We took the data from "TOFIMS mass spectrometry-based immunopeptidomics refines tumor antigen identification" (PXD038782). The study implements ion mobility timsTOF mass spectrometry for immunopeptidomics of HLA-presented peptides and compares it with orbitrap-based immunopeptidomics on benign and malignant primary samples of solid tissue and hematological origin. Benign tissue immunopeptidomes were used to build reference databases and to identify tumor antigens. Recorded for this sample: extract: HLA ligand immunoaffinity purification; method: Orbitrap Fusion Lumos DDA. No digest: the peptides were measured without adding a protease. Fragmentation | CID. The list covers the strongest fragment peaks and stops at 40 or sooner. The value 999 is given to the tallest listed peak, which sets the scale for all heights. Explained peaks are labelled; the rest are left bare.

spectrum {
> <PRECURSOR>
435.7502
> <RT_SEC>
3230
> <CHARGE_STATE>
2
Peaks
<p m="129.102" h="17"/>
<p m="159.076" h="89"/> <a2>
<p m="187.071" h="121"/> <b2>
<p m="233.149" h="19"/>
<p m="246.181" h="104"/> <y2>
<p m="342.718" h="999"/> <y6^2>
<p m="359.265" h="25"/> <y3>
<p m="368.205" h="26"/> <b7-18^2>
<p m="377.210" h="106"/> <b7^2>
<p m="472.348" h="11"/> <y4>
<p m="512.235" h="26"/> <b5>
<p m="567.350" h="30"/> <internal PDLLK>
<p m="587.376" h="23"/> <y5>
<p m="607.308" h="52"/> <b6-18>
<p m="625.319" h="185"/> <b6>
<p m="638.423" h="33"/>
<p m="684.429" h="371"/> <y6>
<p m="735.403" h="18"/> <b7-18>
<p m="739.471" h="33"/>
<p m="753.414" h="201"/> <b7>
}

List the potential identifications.
DAPDLLKV
Estimated probability: 0.99

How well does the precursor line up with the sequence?
Since the calculated m/z is 435.7502, the error works out to 0.0 ppm.

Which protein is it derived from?
Sodium-dependent phosphate transport protein 2B (SLC34A2, O95436), residues 259 to 266.

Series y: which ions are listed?
y2, y3, y4, y5 and y6.

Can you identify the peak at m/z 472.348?
The peak at m/z 472.348 is y4: the last 4 residues (LLKV), charge 1+.